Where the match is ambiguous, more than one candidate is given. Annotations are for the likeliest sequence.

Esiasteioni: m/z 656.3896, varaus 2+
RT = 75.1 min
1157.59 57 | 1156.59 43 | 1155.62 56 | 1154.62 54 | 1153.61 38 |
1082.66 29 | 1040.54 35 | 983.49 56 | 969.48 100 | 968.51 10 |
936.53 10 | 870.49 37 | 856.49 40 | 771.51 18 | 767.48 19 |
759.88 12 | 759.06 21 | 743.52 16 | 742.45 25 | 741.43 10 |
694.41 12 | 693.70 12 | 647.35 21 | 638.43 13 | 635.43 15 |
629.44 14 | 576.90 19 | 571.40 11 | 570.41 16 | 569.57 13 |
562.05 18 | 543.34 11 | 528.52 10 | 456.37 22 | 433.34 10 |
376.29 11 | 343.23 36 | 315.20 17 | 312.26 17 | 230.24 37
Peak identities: 856.49 -> y(7), 969.48 -> y(8), 343.23 -> b(1), 456.37 -> b(2), 543.34 -> b(3), 771.51 -> b(4), 870.49 -> b(5), 983.49 -> b(6), 1040.54 -> b(7), 315.20 -> a(1), 647.35 -> parent-H2O^2+
First choice: [+229.1629]-LLSC[+125.0477]VLGPR (99%)
Precursor mass error: +4.8 ppm
Bonds covered: 7 of 8
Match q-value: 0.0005
Protein match: Phosphatidylserine lipase ABHD16A (Abhd16a, Q9Z1Q2)
Protein positions: 4-12
Precursor neutral mass: 1310.765 Da

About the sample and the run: The sample was sourced from Mus musculus. The study developed a mass spectrometric method to detect selenium incorporated into proteins in place of sulfur, focusing on thermogenic adipose tissue in mice. It examined facultative selenocysteine incorporation at cysteine sites such as UCP1 C253 and the effect of dietary selenium supplementation. The proteins had been digested by trypsin. MS/MS on LTQ Orbitrap Velos, fragmentation by CID. Fragment tolerance: 0.5 m/z.